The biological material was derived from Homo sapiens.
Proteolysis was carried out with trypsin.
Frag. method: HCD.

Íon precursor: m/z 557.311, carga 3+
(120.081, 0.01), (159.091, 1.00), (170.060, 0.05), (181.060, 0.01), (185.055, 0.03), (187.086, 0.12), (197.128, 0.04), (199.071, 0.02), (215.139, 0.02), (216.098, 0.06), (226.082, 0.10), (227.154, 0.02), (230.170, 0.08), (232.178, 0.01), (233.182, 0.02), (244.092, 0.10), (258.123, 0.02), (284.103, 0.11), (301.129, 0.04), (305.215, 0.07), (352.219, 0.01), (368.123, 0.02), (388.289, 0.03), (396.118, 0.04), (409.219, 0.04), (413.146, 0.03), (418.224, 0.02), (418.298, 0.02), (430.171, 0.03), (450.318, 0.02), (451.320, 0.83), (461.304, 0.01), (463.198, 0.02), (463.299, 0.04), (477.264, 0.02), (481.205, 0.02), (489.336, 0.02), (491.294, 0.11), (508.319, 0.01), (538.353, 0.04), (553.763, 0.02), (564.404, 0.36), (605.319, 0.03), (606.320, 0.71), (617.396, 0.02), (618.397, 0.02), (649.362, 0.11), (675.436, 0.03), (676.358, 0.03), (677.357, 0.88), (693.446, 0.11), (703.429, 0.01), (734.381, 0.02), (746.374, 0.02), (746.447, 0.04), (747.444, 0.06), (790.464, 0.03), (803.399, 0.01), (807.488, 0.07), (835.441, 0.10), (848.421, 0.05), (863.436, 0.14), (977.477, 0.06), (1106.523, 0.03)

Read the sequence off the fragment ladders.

The precursor at m/z 557.311, charge 3+, has a neutral mass of 1668.911 Da.

For the y series, read from the C-terminus and start from water plus a proton (19.018):
y1 451.320: +432.302 = K(+304.21)
y2 564.404: +113.084 = L/I
y3 693.446: +129.042 = E
y4 807.488: +114.042 = N
The gap from the last y ion to the whole peptide (MH+) is 862.43, which corresponds to a gap (residues unknown)

The b ladder begins at 1.007 (a proton) and is read from the N-terminus:
b1 491.294: +490.287 = W with the terminal +304.21
b2 606.320: +115.026 = D
b3 677.357: +71.037 = A
b4 863.436: +186.079 = W
b5 977.477: +114.041 = N
b6 1106.523: +129.046 = E
The whole peptide (MH+ - H2O) lies 545.38 above the last b ion, matching a gap, perhaps K(+304.21) + L/I

Peptide match (tmtpro)-WDAWNELK(tmtpro); calc. mass 1668.912 Da. These steps cannot tell L from I.

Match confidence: 99%
Assigned peaks: 451.320 y1; 564.404 y2; 693.446 y3; 807.488 y4; 491.294 b1; 606.320 b2; 677.357 b3; 863.436 b4; 977.477 b5; 1106.523 b6; 675.436 y3-H2O; 790.464 y4-NH3; 463.299 a1; 649.362 a3; 835.441 a4; 216.098 internal NE-CO; 226.082 internal NE-H2O; 244.092 internal NE; 258.123 internal AW; 301.129 internal WN; 430.171 internal WNE; 159.091 W immonium; 305.215 tag ion